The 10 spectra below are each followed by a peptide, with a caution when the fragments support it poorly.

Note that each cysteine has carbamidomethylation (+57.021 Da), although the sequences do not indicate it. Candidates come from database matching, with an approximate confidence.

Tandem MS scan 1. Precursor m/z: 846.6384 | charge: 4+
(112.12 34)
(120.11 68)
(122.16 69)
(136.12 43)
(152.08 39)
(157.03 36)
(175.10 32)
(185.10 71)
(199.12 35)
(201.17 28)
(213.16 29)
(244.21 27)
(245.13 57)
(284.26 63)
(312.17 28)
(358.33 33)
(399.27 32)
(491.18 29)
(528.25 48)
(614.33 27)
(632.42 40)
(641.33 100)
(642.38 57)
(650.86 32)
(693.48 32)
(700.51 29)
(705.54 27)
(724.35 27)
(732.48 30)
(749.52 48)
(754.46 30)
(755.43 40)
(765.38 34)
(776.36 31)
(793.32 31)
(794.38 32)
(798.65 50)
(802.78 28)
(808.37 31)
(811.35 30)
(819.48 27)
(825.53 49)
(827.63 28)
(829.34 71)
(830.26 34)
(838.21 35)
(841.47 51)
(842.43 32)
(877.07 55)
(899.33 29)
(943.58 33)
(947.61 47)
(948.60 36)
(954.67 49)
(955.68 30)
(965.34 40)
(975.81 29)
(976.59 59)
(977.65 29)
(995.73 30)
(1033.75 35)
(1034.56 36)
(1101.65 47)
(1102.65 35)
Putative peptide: SPVPFLPGTS[+79.9663]PSADGPDSFSCVFEAILESHR
Match probability: 0.70
Lower-ranked matches: SPVPFLPGTSPS[+79.9663]ADGPDSFSCVFEAILESHR (confidence 0.15); SPVPFLPGT[+79.9663]SPSADGPDSFSCVFEAILESHR (confidence 0.10)
Species: Homo sapiens
Matched peaks (first sequence): 175.10 is y1+; 312.17 is y2+; 399.27 is y3+; 754.46 is y6+; 825.53 is y7+; 1101.65 is y9+; 724.35 is y12++; 899.33 is y15++; 947.61 is y16++; 975.81 is y17++; 1033.75 is y18++; 185.10 is b2+; 284.26 is b3+; 794.38 is b16++; 802.78 is b17-H3PO4++; 157.03 is a2+ or y1-H2O+; 528.25 is y4+ or b5+; 641.33 is y5+ or b6+; 120.11 is imm F; 1102.65 is y9+ 13C

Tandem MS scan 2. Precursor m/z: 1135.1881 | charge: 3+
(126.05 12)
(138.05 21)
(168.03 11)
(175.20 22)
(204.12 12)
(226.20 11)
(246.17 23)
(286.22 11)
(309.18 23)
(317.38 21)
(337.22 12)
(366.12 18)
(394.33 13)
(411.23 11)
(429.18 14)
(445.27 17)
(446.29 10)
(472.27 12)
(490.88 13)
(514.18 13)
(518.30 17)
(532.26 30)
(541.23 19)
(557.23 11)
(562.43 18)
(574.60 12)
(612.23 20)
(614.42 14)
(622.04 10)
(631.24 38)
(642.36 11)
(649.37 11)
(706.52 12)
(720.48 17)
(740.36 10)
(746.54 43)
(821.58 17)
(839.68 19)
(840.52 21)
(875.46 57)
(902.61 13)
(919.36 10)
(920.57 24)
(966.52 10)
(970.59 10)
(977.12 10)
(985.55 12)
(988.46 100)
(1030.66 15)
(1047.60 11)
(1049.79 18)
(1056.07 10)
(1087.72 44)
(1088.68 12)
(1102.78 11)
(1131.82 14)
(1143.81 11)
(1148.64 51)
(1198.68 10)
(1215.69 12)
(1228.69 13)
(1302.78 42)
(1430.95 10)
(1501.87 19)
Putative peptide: T[+79.9663]PQGPVSATVEVSS[+79.9663]PTGFAQSQVLEDVSQAAR
Match probability: 0.75
Lower-ranked matches: T[+79.9663]PQGPVSATVEVSSPT[+79.9663]GFAQSQVLEDVSQAAR (confidence 0.10); T[+79.9663]PQGPVSATVEVS[+79.9663]SPTGFAQSQVLEDVSQAAR (confidence 0.10)
Species: Homo sapiens
Matched peaks (first sequence): 175.20 is y1+; 246.17 is y2+; 317.38 is y3+; 445.27 is y4+; 532.26 is y5+; 631.24 is y6+; 746.54 is y7+; 875.46 is y8+; 988.46 is y9+; 1087.72 is y10+; 1215.69 is y11+; 1302.78 is y12+; 1430.95 is y13+; 1501.87 is y14+; 919.36 is b9+; 614.42 is y6-NH3+; 970.59 is y9-H2O+; 1198.68 is y11-NH3+; 1030.66 is y20-H3PO4++; 309.18 is b3-H3PO4+; 366.12 is b4-H3PO4+; 562.43 is b6-H3PO4+; 642.36 is b6-H2O+; 649.37 is b7-H3PO4+; 720.48 is b8-H3PO4+; 821.58 is b9-H3PO4+; 920.57 is b10-H3PO4+; 1148.64 is b12-H3PO4+; 1228.69 is b12-H2O+; 1102.78 is prec-H3PO4+++; 1088.68 is y10+ 13C

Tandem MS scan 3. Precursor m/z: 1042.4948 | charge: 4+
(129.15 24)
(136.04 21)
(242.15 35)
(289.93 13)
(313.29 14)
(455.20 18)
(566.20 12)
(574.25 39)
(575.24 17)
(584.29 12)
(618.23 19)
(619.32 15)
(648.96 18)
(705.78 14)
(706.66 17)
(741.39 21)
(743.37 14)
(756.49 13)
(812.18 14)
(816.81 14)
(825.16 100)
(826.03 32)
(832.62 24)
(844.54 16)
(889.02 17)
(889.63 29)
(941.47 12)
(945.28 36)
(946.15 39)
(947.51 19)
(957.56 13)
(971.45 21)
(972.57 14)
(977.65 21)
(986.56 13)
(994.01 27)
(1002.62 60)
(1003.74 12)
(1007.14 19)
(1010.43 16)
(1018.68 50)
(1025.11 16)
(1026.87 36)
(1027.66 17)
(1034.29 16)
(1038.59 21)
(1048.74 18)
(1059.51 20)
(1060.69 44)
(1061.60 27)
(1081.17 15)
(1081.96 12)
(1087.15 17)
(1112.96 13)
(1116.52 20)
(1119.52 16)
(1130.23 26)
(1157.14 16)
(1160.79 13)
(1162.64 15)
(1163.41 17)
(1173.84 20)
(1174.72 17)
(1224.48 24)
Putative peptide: unknown

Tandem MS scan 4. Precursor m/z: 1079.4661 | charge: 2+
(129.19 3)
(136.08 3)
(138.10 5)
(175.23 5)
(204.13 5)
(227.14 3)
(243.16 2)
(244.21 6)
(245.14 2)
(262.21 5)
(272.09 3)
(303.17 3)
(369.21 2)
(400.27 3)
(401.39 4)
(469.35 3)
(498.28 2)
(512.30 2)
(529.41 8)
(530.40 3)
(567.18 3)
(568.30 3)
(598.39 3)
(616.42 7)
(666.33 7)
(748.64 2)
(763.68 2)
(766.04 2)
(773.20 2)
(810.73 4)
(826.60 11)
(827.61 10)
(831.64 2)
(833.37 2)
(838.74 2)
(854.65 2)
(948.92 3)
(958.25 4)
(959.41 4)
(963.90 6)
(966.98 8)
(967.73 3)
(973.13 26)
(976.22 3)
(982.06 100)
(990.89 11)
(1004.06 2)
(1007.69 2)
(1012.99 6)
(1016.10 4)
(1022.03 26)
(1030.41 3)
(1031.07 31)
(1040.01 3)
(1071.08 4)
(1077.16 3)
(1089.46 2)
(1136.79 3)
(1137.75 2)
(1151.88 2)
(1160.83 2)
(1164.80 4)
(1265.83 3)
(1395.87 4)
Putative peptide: unassigned

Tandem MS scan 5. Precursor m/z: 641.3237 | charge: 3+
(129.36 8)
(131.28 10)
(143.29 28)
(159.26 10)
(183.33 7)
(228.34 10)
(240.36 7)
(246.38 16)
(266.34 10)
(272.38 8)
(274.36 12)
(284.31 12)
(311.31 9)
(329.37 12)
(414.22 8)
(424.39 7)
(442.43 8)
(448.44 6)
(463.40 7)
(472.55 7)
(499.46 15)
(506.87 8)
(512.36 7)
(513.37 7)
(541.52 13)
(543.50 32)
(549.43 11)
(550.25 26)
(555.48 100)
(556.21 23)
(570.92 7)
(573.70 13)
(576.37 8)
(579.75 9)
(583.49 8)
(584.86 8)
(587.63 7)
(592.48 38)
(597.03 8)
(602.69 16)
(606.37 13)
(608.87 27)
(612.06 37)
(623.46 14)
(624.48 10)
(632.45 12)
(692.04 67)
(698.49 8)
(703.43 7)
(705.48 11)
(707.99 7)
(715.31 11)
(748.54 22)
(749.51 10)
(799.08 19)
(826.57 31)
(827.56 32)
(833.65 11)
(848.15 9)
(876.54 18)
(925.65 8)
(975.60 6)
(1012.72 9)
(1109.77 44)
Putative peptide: SAS[+79.9663]TLCLPSVGAARPQVK
Match probability: 0.70
Lower-ranked matches: S[+79.9663]ASTLCLPSVGAARPQVK (confidence 0.20); SAST[+79.9663]LCLPSVGAARPQVK (confidence 0.05)
Matched peaks (first sequence): 246.38 is y2+; 698.49 is y6+; 826.57 is y8+; 925.65 is y9+; 463.40 is y9++; 1012.72 is y10+; 506.87 is y10++; 1109.77 is y11+; 555.48 is y11++; 612.06 is y12++; 692.04 is y13++; 748.54 is y14++; 799.08 is y15++; 159.26 is b2+; 833.65 is y16-H3PO4++; 329.37 is b4-H3PO4+; 442.43 is b5-H3PO4+; 715.31 is b7-H3PO4+; 131.28 is a2+; 512.36 is a5+; 228.34 is y2-H2O+ or b3-H3PO4+; 499.46 is b9++ or y14+++; 608.87 is prec-H3PO4+++

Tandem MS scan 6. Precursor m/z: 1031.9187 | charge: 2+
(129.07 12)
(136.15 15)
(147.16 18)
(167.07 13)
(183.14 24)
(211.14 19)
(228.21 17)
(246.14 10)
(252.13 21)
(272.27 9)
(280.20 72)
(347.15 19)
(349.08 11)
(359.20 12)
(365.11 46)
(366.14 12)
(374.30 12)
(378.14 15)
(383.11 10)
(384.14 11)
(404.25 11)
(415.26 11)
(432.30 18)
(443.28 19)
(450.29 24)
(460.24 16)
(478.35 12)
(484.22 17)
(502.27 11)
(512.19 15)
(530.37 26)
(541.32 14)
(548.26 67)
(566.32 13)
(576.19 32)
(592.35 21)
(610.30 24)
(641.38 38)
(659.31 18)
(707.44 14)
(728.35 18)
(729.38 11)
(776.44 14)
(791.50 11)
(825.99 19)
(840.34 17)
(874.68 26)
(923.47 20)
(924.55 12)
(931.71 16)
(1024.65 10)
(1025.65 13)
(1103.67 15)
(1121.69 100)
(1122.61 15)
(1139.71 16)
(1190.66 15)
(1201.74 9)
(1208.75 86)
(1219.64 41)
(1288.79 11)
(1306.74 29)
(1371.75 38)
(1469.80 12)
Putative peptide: ES[+79.9663]SPLYSPTFS[+79.9663]DSTSAVK
Match probability: 0.45
Lower-ranked matches: ESS[+79.9663]PLYSPTFS[+79.9663]DSTSAVK (confidence 0.45)
Species: Homo sapiens
Matched peaks (first sequence): 147.16 is y1+; 246.14 is y2+; 404.25 is y4+; 592.35 is y6+; 707.44 is y7+; 874.68 is y8+; 1219.64 is y11+; 610.30 is y11++; 1306.74 is y12+; 1469.80 is y13+; 384.14 is b3+; 129.07 is y1-H2O+; 228.21 is y2-H2O+; 776.44 is y8-H3PO4+; 1024.65 is y10-H3PO4+; 1121.69 is y11-H3PO4+; 1208.75 is y12-H3PO4+; 1371.75 is y13-H3PO4+; 383.11 is b4-H3PO4+; 576.19 is b5-H2O+; 659.31 is b6-H3PO4+; 566.32 is a5+; 923.47 is b8-H2O+ or y9-H3PO4+; 136.15 is imm Y

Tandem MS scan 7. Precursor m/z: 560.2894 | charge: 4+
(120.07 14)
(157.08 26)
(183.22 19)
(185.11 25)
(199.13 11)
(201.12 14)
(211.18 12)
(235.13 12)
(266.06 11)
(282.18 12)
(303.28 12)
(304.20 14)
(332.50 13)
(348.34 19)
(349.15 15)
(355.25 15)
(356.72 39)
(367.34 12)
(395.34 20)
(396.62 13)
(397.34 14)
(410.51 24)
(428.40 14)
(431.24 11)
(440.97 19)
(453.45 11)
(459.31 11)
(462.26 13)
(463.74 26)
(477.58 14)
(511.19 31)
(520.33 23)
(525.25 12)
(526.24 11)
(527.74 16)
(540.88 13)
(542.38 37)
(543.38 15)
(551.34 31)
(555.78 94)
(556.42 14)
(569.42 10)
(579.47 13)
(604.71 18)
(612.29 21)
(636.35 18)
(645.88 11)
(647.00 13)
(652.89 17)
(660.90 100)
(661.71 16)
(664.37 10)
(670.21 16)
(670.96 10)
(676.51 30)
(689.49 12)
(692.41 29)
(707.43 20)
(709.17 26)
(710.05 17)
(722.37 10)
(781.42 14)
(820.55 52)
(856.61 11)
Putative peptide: LAAGHELQPLAIVDQRPSS[+79.9663]R
Match probability: 0.75
Lower-ranked matches: LAAGHELQPLAIVDQRPS[+79.9663]SR (confidence 0.25)
Species: Homo sapiens
Matched peaks (first sequence): 185.11 is b2+; 692.41 is b7+; 820.55 is b8+; 459.31 is b9++; 551.34 is b11++; 356.72 is y6-H3PO4++; 676.51 is y19-H3PO4+++; 542.38 is b11-H2O++; 660.90 is y12-H3PO4++ or y11++; 664.37 is y5-H2O+ or a7+

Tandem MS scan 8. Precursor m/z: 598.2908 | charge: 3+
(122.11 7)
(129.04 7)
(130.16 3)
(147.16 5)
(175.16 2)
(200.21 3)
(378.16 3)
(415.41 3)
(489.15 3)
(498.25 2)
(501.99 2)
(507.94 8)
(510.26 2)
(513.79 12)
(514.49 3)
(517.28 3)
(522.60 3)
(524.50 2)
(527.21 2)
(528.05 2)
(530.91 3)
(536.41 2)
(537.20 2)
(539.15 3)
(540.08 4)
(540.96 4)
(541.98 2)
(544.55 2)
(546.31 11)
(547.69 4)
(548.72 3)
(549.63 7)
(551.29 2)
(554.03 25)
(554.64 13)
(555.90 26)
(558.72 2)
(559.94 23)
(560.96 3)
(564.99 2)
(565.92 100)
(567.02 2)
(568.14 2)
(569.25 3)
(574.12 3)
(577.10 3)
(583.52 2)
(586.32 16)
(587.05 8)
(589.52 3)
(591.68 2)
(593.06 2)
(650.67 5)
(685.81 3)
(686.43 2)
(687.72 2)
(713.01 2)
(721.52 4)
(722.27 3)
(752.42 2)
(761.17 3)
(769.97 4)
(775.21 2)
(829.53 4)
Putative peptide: not identified

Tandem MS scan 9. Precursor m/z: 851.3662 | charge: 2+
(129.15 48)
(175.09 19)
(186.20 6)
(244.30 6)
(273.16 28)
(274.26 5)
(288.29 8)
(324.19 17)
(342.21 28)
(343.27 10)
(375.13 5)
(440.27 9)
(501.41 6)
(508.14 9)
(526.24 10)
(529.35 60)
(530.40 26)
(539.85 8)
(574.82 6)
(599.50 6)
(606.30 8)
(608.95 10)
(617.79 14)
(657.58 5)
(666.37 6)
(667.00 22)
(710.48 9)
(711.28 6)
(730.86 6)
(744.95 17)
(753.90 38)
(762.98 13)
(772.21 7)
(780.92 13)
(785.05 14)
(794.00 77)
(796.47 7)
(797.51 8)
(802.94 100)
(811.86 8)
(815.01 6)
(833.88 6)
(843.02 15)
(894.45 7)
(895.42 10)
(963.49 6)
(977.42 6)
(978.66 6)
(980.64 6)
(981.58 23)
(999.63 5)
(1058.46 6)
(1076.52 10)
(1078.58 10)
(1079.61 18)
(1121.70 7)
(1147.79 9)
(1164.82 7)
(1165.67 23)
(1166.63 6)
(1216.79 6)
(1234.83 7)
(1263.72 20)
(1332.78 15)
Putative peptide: SGKS[+79.9663]PSPSPTS[+79.9663]PGSLR
Match probability: 0.85
Lower-ranked matches: SGKS[+79.9663]PSPSPT[+79.9663]SPGSLR (confidence 0.05)
Precursor mass error: +0.4 ppm
Species: Homo sapiens
Matched peaks (first sequence): 175.09 is y1+; 288.29 is y2+; 375.13 is y3+; 529.35 is y5+; 797.51 is y7+; 894.45 is y8+; 981.58 is y9+; 1078.58 is y10+; 539.85 is y10++; 1165.67 is y11+; 273.16 is b3+; 440.27 is b4+; 796.47 is y8-H3PO4+; 963.49 is y9-H2O+; 980.64 is y10-H3PO4+; 1164.82 is y12-H3PO4+; 666.37 is y13-H3PO4++; 342.21 is b4-H3PO4+; 526.24 is b6-H3PO4+; 606.30 is b6-H2O+; 710.48 is b8-H3PO4+; 530.40 is y5+ 13C; 1166.63 is y11+ 13C

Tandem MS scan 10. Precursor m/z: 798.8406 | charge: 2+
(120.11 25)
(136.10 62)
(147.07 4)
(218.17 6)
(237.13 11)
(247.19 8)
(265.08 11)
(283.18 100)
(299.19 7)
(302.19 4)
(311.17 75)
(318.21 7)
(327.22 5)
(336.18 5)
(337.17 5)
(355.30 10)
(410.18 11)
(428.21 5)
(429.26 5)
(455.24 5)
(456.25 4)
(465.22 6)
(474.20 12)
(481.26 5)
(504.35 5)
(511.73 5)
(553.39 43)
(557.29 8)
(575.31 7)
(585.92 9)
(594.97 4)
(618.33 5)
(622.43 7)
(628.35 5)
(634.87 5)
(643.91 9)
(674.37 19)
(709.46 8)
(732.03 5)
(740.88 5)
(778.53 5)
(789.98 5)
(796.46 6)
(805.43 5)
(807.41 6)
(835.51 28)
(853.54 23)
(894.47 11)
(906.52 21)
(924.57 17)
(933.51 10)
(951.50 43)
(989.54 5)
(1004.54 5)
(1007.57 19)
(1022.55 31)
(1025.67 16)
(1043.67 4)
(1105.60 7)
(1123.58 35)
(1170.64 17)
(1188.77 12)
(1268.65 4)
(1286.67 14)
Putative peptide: FYYTAGSSS[+79.9663]PTHAK
Match probability: 0.90
Lower-ranked matches: FYYTAGSS[+79.9663]SPTHAK (confidence 0.05)
Precursor mass error: +0.6 ppm
Species: Homo sapiens
Matched peaks (first sequence): 147.07 is y1+; 218.17 is y2+; 355.30 is y3+; 553.39 is y5+; 807.41 is y7+; 894.47 is y8+; 951.50 is y9+; 1022.55 is y10+; 511.73 is y10++; 1123.58 is y11+; 1286.67 is y12+; 643.91 is y12++; 311.17 is b2+; 474.20 is b3+; 575.31 is b4+; 622.43 is y6-H3PO4+; 709.46 is y7-H3PO4+; 796.46 is y8-H3PO4+; 853.54 is y9-H3PO4+; 933.51 is y9-H2O+; 924.57 is y10-H3PO4+; 1004.54 is y10-H2O+; 1025.67 is y11-H3PO4+; 1105.60 is y11-H2O+; 1188.77 is y12-H3PO4+; 1268.65 is y12-H2O+; 594.97 is y12-H3PO4++; 634.87 is y12-H2O++; 557.29 is b4-H2O+; 628.35 is b5-H2O+; 1043.67 is b10-H3PO4+; 283.18 is a2+; 618.33 is a5+; 789.98 is prec-H2O++; 136.10 is imm Y

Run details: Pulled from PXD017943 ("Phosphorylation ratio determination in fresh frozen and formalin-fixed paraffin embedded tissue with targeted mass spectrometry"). Species sampled: Homo sapiens. The measurements were made on Orbitrap Fusion Lumos. Fragments were measured at unit resolution, so match them within 0.5 m/z.